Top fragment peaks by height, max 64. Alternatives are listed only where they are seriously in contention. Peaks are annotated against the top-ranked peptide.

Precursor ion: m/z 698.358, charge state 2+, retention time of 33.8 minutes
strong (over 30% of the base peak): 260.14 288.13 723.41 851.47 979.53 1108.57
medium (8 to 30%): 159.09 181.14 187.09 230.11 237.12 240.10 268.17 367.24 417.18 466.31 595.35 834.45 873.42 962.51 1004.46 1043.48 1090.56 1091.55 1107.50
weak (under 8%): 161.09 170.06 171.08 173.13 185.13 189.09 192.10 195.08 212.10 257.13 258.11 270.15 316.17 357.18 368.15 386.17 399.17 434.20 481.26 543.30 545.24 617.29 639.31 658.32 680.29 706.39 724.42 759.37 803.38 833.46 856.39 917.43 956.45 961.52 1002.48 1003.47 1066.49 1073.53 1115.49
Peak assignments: 181.14 -> y1, 268.17 -> y2, 367.24 -> y3, 466.31 -> y4, 595.35 -> y5, 723.41 -> y6, 851.47 -> y7, 979.53 -> y8, 1108.57 -> y9, 288.13 -> b2, 417.18 -> b3, 545.24 -> b4, 706.39 -> y6-NH3, 833.46 -> y7-H2O, 834.45 -> y7-NH3, 961.52 -> y8-H2O, 962.51 -> y8-NH3, 481.26 -> y8-H2O++, 1090.56 -> y9-H2O, 1091.55 -> y9-NH3, 639.31 -> y10-NH3++, 399.17 -> b3-H2O, 260.14 -> a2, 230.11 -> internal-EQ-CO, 240.10 -> internal-EQ-H2O, 257.13 -> internal-QQ, 258.11 -> internal-EQ, 357.18 -> internal-QEV, 368.15 -> internal-EQQ-H2O, 386.17 -> internal-EQQ, 159.09 -> immonium W
Putative peptide: TWEQQQEVVSR[Label:13C(6)]
Posterior probability: 90%
Modifications: a heavy SILAC label on R11; Calculated monoisotopic mass: 1394.6886 Da; Intensity explained: 75%; Backbone bonds with an ion: 9 of 10; Protein: Drebrin-like protein (DBNL, Q9UJU6); Precursor neutral mass: 1394.701 Da

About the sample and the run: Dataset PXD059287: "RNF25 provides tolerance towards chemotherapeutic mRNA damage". The sample material stems from Homo sapiens. The study asks how cells tolerate RNA damage caused by the chemotherapeutic nucleoside analogue azacytidine, and identifies RNF25 as a resistance factor and GCN1/GCN2 as mediators of the integrated stress response. Triple-SILAC-labelled HAP1 cells of different genotypes (control AAVS, RNF25, GCN1 or GCN2 knockout) were treated with cytidine or azacytidine for 4 hours. Labels were pooled, and ubiquitylome (diGly) and phosphoproteome enrichments were analysed. Recorded for this sample: strain: HAP1; material: cells; dose: 5 µM; time: 4 hours; extract: diGly (ubiquitin remnant) peptide enrichment. The protein sample was treated with trypsin for digestion. Instrument: Q Exactive Plus, HCD.